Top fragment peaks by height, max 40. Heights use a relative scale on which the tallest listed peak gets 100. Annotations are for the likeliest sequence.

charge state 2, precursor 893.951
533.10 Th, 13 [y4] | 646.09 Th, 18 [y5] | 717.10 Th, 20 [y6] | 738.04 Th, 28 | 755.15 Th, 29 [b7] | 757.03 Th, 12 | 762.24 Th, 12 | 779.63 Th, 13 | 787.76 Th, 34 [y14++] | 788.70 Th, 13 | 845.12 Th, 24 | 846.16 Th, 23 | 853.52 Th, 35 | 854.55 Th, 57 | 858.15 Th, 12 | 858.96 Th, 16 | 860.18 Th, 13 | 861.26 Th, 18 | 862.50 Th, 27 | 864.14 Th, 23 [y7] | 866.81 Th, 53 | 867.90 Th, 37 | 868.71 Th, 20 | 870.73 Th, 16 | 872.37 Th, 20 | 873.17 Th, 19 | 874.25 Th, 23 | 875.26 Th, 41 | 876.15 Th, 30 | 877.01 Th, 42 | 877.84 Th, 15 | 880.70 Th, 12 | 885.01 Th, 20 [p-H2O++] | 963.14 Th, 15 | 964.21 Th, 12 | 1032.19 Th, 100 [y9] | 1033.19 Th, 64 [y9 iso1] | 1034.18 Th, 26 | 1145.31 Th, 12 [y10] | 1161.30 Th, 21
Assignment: VLGQEDLPAFALQDDR
Estimated confidence: probable
PTMs: none | Molecular formula: C78H123N21O27 | Matched intensity: 32% | Cleavages seen: 7 of 15 | Order not fixed by the main ion series: V1-L2, G3-D6, P8-A9, Q13-R16

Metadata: The proteins were cleaved with trypsin. The data were collected using CID fragmentation. Fragment masses are of low resolution, good to about 0.5 m/z.